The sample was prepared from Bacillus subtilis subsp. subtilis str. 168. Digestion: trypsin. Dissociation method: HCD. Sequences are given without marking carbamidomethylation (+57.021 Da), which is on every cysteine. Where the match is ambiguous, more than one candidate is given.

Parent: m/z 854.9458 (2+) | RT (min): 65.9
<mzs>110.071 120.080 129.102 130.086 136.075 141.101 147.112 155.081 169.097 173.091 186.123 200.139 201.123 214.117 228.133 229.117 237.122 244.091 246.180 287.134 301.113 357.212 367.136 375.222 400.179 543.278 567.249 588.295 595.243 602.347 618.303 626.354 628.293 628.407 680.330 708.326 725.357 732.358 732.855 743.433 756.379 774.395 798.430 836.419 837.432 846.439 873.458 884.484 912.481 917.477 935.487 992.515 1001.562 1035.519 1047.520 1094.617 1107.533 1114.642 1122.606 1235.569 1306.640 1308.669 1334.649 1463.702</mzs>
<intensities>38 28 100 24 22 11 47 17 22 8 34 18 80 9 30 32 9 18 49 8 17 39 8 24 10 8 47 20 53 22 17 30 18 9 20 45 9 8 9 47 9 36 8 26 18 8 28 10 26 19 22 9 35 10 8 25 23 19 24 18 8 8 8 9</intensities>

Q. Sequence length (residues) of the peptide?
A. Residue count: 15.

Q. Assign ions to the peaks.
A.
ion	m/z
y1+ +K	147.112
y2+ +V	246.180
y3+ +E	375.222
y5+ +QV	602.347
y7+ +GD	774.395
y8+ +V	873.458
y9+ +K	1001.562
y10+ +L	1114.642
y11++ +H	626.354
b2+ +DI	229.117
b5+ +NDH	595.243
b6+ +L	708.326
b7+ +K	836.419
b8+ +V	935.487
b9+ +G	992.515
b10+ +D	1107.533
b11++ +Q	618.303
b12+ +V	1334.649
b13+ +E	1463.702
b13++	732.358
y1-H2O+	129.102
y1-NH3+	130.086
y3-H2O+	357.212
y7-H2O+	756.379
b8-H2O+	917.477
a2+	201.123
a5+	567.249
a6+	680.330
int. IN-CO	200.139
int. IN	228.133
int. DQ	244.091
int. GDQ	301.113
int. NDH	367.136
int. VGDQ	400.179
immonium H	110.071
b13++ isotope	732.855

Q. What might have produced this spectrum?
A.
  DINDHLKVGDQVEVK (prob. 99%)